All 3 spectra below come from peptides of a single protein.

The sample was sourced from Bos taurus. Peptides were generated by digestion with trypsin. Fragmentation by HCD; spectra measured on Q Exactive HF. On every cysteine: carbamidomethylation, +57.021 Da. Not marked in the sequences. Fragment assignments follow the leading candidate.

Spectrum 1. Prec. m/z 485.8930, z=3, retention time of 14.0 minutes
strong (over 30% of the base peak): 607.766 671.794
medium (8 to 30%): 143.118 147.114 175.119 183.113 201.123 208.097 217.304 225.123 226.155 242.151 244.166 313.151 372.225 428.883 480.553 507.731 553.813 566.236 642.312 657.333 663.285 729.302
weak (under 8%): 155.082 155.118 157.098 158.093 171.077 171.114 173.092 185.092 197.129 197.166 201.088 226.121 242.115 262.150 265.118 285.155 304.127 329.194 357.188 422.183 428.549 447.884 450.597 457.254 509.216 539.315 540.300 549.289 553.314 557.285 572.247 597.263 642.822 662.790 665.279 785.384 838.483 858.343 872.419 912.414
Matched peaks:
y1-NH3: 158.093
int(AE-CO): 173.092
y1: 175.119
int(AE): 201.088
b2-NH3: 225.123
b2: 242.151
y2: 262.150
int(AER): 357.188
y3: 422.183
y8²⁺: 507.731
y4: 509.216
y5: 566.236
y9²⁺: 572.247
y10²⁺: 607.766
y11-H2O²⁺: 662.790
y11-NH3²⁺: 663.285
y11²⁺: 671.794
y6: 729.302
y7: 858.343
Proposed sequence: LQAEREYGSCSR, probability 0.99

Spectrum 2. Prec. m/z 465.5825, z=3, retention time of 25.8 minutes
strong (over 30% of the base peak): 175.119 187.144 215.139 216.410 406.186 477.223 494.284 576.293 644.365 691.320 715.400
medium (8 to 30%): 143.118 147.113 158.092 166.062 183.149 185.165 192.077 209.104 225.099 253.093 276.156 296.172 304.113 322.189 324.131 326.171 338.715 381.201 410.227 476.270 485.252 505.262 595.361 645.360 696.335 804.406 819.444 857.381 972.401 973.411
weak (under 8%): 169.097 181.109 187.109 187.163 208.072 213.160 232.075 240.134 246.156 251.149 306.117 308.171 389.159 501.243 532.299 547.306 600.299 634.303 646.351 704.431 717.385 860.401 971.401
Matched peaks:
y1-NH3: 158.092
y1: 175.119
b2: 225.099
y2: 246.156
b5²⁺: 296.172
int(PLD): 326.171
b3: 381.201
y3-NH3: 389.159
y3: 406.186
b7²⁺: 410.227
b4-H2O: 476.270
y4: 477.223
b4: 494.284
y5: 576.293
y6: 691.320
b6: 704.431
y7: 804.406
b7: 819.444
Proposed sequence: SHRLPLDVACAR, probability 0.99

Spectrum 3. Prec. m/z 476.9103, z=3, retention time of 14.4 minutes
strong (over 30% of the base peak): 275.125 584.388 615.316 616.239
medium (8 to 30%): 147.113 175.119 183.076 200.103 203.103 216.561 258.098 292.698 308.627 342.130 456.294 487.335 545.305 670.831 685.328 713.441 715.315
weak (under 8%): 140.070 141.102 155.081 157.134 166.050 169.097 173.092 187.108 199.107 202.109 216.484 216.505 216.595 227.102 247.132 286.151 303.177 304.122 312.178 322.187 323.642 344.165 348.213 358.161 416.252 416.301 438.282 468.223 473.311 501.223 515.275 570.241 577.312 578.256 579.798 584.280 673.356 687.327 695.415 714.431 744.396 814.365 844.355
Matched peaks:
y1: 175.119
b2-NH3: 183.076
b2: 200.103
y2-NH3: 286.151
y2: 303.177
y8²⁺: 515.275
y4: 545.305
y9²⁺: 579.798
y10²⁺: 615.316
y11-NH3²⁺: 670.831
y5: 673.356
b6: 685.328
y6: 744.396
Proposed sequence: AQAEREAQELQR, probability 0.99

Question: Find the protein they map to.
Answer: Plectin (PLEC, A0A3Q1MRS3).